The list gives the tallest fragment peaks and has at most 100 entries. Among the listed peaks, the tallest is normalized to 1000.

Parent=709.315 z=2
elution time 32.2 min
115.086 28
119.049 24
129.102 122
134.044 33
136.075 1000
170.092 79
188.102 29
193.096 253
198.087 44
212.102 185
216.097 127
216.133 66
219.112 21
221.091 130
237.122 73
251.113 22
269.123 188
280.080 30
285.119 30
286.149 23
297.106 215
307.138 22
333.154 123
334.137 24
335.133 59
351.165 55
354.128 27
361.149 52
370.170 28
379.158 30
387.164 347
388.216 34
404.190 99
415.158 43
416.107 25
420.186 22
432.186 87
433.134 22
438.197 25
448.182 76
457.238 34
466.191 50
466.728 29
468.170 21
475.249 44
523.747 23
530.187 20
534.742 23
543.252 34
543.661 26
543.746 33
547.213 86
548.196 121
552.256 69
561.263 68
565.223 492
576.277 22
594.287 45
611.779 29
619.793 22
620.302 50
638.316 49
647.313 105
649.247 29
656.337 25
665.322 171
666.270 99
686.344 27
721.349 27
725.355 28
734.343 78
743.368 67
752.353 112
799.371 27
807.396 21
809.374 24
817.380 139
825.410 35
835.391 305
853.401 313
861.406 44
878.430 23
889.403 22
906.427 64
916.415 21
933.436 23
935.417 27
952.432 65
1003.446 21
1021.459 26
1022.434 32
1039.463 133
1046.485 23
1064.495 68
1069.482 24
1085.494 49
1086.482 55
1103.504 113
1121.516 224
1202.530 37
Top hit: GGTYSKASTPNGYD - 0.99
Modified residues: none; Chemical formula: C60H88N16O24; Calculated monoisotopic mass: 1416.6157 Da; Intensity explained: 71%; Backbone bonds with an ion: 11 of 13; Protein: Fibrinogen gamma chain (FGG, P02679); Protein positions: 377-390; Organism: Homo sapiens; Precursor neutral mass: 1416.615 Da; Residues whose order the peaks leave open: G1-T3
Annotated peaks: 136.075 Y immonium; 565.223 y5; 853.401 b9; 835.391 b9-18; 193.096 int GY-28; 1121.516 b12; 297.106 y2; 269.123 int PNG; 212.102 int PN; 665.322 b7; 1039.463 y10; 221.091 int GY; 216.097 b3; 548.196 y5-17; 1103.504 b12-18; 752.353 b8; 647.313 b7-18; 666.270 y6; 432.186 int PNGY; 547.213 y5-18; 734.343 b8-18; 448.182 b5-18; 552.256 b12-18^2; 1064.495 b11; 561.263 b12^2; 216.133 int SK; 952.432 y9; 335.133 int NGY; 351.165 a4; 361.149 b4-18; 466.191 b5; 594.287 b6; 198.087 b3-18; 1202.530 y11; 825.410 a9; 388.216 int KAST; 134.044 y1; 1022.434 y10-17; 379.158 b4; 649.247 y6-17; 188.102 a3; 466.728 b10-18^2; 370.170 int TPNG; 354.128 y3; 1021.459 y10-18; 438.197 a5; 523.747 b11-18^2; 1046.485 b11-18; 576.277 b6-18; 468.170 y4

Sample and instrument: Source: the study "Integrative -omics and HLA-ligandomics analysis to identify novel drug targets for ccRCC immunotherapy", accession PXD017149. Sample species: Homo sapiens. Conditions of this sample: material: tumor tissue; clinical group: clear cell renal cell carcinoma; extract: HLA class II peptides (Tü39 and L243 immunoprecipitation). Peptides analyzed as is, no protease digest. Fragmentation by HCD; spectra measured on LTQ Orbitrap.